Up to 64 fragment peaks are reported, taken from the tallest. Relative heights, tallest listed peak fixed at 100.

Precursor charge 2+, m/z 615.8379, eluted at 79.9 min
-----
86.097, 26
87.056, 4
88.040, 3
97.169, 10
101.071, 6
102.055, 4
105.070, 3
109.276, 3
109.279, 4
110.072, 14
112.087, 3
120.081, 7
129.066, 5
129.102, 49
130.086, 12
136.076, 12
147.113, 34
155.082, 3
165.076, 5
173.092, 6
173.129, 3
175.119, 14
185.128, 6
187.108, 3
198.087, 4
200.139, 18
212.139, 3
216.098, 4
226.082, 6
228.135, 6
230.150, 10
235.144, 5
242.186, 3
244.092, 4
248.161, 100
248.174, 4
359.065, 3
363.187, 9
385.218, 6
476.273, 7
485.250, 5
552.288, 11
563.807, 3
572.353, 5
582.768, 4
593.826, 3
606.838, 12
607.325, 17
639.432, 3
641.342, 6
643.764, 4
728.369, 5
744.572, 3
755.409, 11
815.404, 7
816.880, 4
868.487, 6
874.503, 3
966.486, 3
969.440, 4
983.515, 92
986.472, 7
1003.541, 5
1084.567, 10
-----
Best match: NIERIEIDTK (99%)
Molecular formula: C52H91N15O19
Theoretical neutral mass: 1229.6616 Da
Mass error: -0.3 ppm
Explained intensity: 67%
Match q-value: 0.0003
Protein's organism: Drosophila melanogaster
Measured neutral mass: 1229.661 Da
Stretches of unproven order: N1-I2, R4-E6
Fragment matches:
248.16  y2
983.52  b8
129.10  y1-18
147.11  y1
86.10  immonium L/I
200.14  a2
607.33  precursor-17(2+)
130.09  y1-17
606.84  precursor-18(2+)
755.41  b6
1084.57  b9
230.15  y2-18
363.19  y3
476.27  y4
228.14  b2
868.49  b7
1003.54  y8
102.06  immonium E
87.06  a1
112.09  immonium R-17
966.49  b8-17
88.04  immonium D
874.50  y7

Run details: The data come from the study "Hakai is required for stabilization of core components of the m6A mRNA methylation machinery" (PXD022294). Organism: Drosophila melanogaster. Recorded for this sample: strain: S2R+; material: cells; genotype: control knockdown (lacZ dsRNA). Proteins were subjected to digestion with trypsin. Acquired on Q Exactive Plus with HCD.